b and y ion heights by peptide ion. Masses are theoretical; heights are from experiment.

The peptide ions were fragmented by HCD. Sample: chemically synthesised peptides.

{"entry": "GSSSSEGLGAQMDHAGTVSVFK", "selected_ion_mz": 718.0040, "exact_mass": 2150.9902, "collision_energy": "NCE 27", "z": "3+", "mzs": [145.061, 147.113, 197.128, 232.093, 294.181, 319.125, 393.250, 406.157, 473.261, 480.282, 530.775, 535.199, 579.350, 592.221, 596.295, 660.324, 680.398, 695.843, 705.305, 724.354, 737.419, 762.326, 780.896, 808.456, 809.406, 873.928, 917.444, 945.515, 960.960, 1004.476, 1060.542, 1191.583, 1319.641, 1390.678, 1447.700], "intensities": [8, 5, 1, 3, 13, 2, 2, 1, 4, 6, 2, 2, 1, 1, 5, 8, 1, 13, 3, 93, 7, 1, 21, 5, 100, 45, 49, 5, 30, 15, 6, 4, 1, 1, 2], "assignment": ["b(2)", "y(1)", "y(3)^2", "b(3)", "y(2)", "b(4)", "y(3)", "b(5)", "y(9)^2", "y(4)", "y(10)^2", "b(6)", "y(5)", "b(7)", "y(11)^2", "y(12)^2", "y(6)", "y(13)^2", "b(8)", "y(14)^2", "y(7)", "b(9)", "y(15)^2", "y(8)", "y(16)^2", "y(17)^2", "y(18)^2", "y(9)", "y(19)^2", "y(20)^2", "y(10)", "y(11)", "y(12)", "y(13)", "y(14)"]}

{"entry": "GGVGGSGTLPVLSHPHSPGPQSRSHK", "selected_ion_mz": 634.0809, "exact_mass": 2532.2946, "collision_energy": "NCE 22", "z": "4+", "mzs": [115.050, 147.113, 214.119, 271.140, 328.162, 415.194, 438.894, 472.215, 497.265, 573.263, 616.659, 654.354, 657.837, 686.347, 688.036, 707.043, 736.054, 755.061, 769.882, 774.068, 796.404, 826.424, 924.485, 981.027], "intensities": [1, 1, 23, 19, 10, 10, 2, 2, 2, 2, 44, 16, 6, 3, 11, 55, 32, 51, 3, 100, 3, 3, 35, 2], "assignment": ["b(2)", "y(1)", "b(3)", "b(4)", "b(5)", "b(6)", "y(12)^3", "b(7)", "y(9)^2", "b(8)", "y(17)^3", "y(18)^3", "y(12)^2", "b(9)", "y(19)^3", "y(20)^3", "y(21)^3", "y(22)^3", "y(14)^2", "y(23)^3", "b(25)^3", "y(15)^2", "y(17)^2", "y(18)^2"]}

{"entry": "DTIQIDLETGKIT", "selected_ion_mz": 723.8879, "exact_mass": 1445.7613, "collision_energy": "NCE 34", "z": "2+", "mzs": [120.066, 217.082, 233.150, 330.166, 361.245, 418.266, 458.225, 519.314, 571.309, 648.356, 686.336, 761.440, 799.420, 876.467, 928.462, 989.551, 1117.610, 1230.694], "intensities": [29, 100, 31, 48, 26, 36, 57, 45, 19, 21, 10, 20, 5, 47, 4, 36, 20, 4], "assignment": ["y(1)", "b(2)", "y(2)", "b(3)", "y(3)", "y(4)", "b(4)", "y(5)", "b(5)", "y(6)", "b(6)", "y(7)", "b(7)", "y(8)", "b(8)", "y(9)", "y(10)", "y(11)"]}

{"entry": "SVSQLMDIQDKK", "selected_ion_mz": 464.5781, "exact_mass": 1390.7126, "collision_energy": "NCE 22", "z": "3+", "mzs": [138.108, 147.113, 187.108, 274.140, 275.208, 316.192, 390.235, 439.226, 495.768, 515.282, 518.293, 559.797, 603.313, 631.377, 646.323, 652.848, 746.404, 761.350, 877.445, 990.529], "intensities": [1, 1, 14, 1, 3, 1, 1, 1, 5, 1, 1, 2, 100, 1, 1, 3, 3, 1, 3, 4], "assignment": ["y(2)^2", "y(1)", "b(2)", "b(3)", "y(2)", "y(5)^2", "y(3)", "y(7)^2", "y(8)^2", "b(5)", "y(4)", "y(9)^2", "y(10)^2", "y(5)", "b(6)", "y(11)^2", "y(6)", "b(7)", "y(7)", "y(8)"]}

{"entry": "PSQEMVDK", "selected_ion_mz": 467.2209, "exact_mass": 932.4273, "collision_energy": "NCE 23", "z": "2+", "mzs": [147.113, 185.092, 262.140, 442.193, 492.249, 621.291, 672.302, 749.350, 787.329, 836.382], "intensities": [32, 45, 14, 12, 9, 11, 13, 53, 37, 100], "assignment": ["y(1)", "b(2)", "y(2)", "b(4)", "y(4)", "y(5)", "b(6)", "y(6)", "b(7)", "y(7)"]}

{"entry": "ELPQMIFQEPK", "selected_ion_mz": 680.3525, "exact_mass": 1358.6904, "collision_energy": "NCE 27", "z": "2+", "mzs": [147.113, 243.134, 244.166, 373.208, 381.213, 468.245, 501.267, 510.763, 559.289, 599.286, 615.831, 648.335, 712.370, 761.419, 892.460, 987.497, 1020.518, 1117.571], "intensities": [1, 4, 8, 2, 1, 1, 2, 1, 100, 1, 1, 12, 1, 8, 16, 1, 4, 14], "assignment": ["y(1)", "b(2)", "y(2)", "y(3)", "y(6)^2", "b(4)", "y(4)", "y(8)^2", "y(9)^2", "b(5)", "y(10)^2", "y(5)", "b(6)", "y(6)", "y(7)", "b(8)", "y(8)", "y(9)"]}

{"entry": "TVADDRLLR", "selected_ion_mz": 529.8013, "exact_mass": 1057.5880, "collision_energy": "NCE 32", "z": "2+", "mzs": [175.119, 201.123, 272.160, 279.198, 288.203, 336.711, 394.225, 401.287, 429.743, 479.277, 557.388, 658.315, 672.415, 771.400, 787.442, 858.479, 884.484], "intensities": [60, 33, 2, 58, 7, 100, 8, 6, 14, 5, 7, 7, 3, 10, 2, 9, 26], "assignment": ["y(1)", "b(2)", "b(3)", "y(4)^2", "y(2)", "y(5)^2", "y(6)^2", "y(3)", "y(7)^2", "y(8)^2", "y(4)", "b(6)", "y(5)", "b(7)", "y(6)", "y(7)", "b(8)"]}

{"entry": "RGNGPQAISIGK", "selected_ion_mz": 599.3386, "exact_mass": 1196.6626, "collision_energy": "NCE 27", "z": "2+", "mzs": [147.113, 204.134, 317.218, 341.175, 404.250, 441.233, 517.334, 521.288, 526.286, 610.306, 681.343, 794.427, 881.459, 994.543, 1051.564], "intensities": [39, 100, 26, 21, 59, 32, 11, 13, 7, 12, 29, 65, 44, 73, 37], "assignment": ["y(1)", "y(2)", "y(3)", "b(7)^2", "y(4)", "b(9)^2", "y(5)", "y(11)^2", "b(11)^2", "b(6)", "b(7)", "b(8)", "b(9)", "b(10)", "b(11)"]}

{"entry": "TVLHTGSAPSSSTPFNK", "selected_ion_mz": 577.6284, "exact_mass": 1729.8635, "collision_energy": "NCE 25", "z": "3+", "mzs": [147.113, 201.123, 253.142, 261.156, 303.666, 305.171, 314.207, 347.182, 348.687, 384.206, 390.698, 408.224, 432.732, 451.266, 476.248, 482.740, 505.277, 518.259, 519.764, 552.314, 563.280, 606.325, 609.336, 613.804, 693.357, 696.367, 709.339, 735.865, 765.881, 767.405, 780.389, 792.886, 815.415, 867.421, 951.489, 964.473, 1038.521, 1125.553, 1179.564, 1226.601, 1280.612], "intensities": [3, 9, 3, 5, 2, 1, 1, 1, 2, 7, 1, 2, 11, 5, 9, 100, 40, 3, 2, 3, 1, 14, 3, 1, 22, 12, 1, 1, 10, 73, 24, 1, 1, 30, 5, 14, 2, 1, 1, 1, 1], "assignment": ["y(1)", "b(2)", "y(4)^2", "y(2)", "y(5)^2", "b(6)^2", "b(3)", "y(6)^2", "b(7)^2", "b(8)^2", "y(7)^2", "y(3)", "b(9)^2", "b(4)", "b(10)^2", "y(9)^2", "y(4)", "y(10)^2", "b(11)^2", "b(5)", "b(12)^2", "y(5)", "b(6)", "b(13)^2", "y(6)", "b(7)", "y(14)^2", "b(15)^2", "y(15)^2", "b(8)", "y(7)", "b(16)^2", "y(16)^2", "y(8)", "b(10)", "y(9)", "b(11)", "b(12)", "y(12)", "b(13)", "y(13)"]}